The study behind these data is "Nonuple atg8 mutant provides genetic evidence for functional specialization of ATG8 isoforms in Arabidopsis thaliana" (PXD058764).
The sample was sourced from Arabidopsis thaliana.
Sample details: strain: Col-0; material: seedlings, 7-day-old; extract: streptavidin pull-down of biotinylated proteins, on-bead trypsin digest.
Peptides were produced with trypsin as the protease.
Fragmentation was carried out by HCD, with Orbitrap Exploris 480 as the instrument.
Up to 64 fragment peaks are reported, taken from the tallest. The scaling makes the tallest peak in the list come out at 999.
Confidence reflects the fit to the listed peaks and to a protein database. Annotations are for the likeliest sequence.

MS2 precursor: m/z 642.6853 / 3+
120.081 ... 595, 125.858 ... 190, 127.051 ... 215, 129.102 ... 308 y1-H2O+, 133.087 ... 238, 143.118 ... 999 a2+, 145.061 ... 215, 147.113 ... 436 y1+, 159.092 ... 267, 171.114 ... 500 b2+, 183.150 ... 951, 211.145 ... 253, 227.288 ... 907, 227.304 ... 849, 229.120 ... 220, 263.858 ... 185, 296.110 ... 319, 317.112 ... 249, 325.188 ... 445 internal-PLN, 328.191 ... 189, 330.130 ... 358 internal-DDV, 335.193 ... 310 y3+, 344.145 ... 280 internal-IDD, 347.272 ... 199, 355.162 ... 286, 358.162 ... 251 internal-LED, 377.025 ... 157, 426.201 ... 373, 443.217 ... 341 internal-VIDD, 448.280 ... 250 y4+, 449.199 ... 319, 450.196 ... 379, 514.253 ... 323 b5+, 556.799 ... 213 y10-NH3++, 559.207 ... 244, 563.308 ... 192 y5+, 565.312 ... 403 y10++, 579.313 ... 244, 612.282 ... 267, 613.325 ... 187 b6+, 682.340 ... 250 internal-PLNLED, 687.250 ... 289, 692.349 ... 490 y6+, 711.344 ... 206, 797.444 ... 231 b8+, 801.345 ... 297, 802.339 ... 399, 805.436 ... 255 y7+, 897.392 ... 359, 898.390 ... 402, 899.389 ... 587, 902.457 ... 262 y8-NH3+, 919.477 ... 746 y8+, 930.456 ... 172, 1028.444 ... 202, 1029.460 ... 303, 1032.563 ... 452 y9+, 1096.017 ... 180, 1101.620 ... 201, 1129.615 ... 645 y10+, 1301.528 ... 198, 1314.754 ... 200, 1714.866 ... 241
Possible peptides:
1. AVIDDVLAPLNLEDISTK (0.99)
Precursor error: -0.9 ppm
Bond coverage: 12 of 17
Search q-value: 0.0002
Order not shown by the fragments: A1-V2, I3-D5, L7-A8, S16-T17